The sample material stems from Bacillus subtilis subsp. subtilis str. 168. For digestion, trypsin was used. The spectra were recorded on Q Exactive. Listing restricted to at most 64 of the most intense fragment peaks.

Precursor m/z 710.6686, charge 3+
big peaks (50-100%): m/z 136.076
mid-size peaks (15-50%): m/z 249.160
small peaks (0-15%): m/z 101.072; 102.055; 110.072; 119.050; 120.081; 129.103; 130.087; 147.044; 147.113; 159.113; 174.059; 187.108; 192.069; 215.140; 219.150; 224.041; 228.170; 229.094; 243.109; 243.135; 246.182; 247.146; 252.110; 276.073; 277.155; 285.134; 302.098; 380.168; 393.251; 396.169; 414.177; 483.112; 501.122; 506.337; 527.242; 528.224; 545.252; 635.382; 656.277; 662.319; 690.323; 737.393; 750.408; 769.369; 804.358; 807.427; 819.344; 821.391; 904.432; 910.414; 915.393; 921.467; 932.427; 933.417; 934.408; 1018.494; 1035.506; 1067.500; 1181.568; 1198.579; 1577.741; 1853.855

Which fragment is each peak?
101.072  imm. Q
102.055  imm. E
110.072  imm. H
120.081  imm. F
129.103  y1-H2O+
130.087  y1-NH3+
136.076  imm. Y
147.113  y1+
215.140  internal LE-CO
219.150  internal FV-CO
228.170  y2-H2O+
229.094  internal NN
243.109  internal NQ
243.135  internal LE
246.182  y2+
247.146  internal FV
249.160  a2+
252.110  internal HN
277.155  b2+
285.134  internal FH
302.098  internal GDE
380.168  internal HNQ
393.251  y3+
396.169  internal EFH-H2O
414.177  internal EFH
506.337  y4+
528.224  internal EFHN
635.382  y5+
690.323  b5+
750.408  y6+
804.358  b6+
807.427  y7+
904.432  y8-NH3+
915.393  b7-NH3+
921.467  y8+
932.427  b7+
934.408  b15-NH3++
1018.494  y9-NH3+
1035.506  y9+
1181.568  y10-NH3+
1198.579  y10+
1577.741  y13+
1853.855  y15+

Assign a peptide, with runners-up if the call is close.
{"YLEFHNQYNNGDEIFVK": 0.99}

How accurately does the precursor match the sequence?
Calculation gives m/z 710.6691, hence an error of -0.7 ppm.

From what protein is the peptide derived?
Uncharacterized metallophosphoesterase-like protein YydB (yydB, Q45600), residues 417 to 433.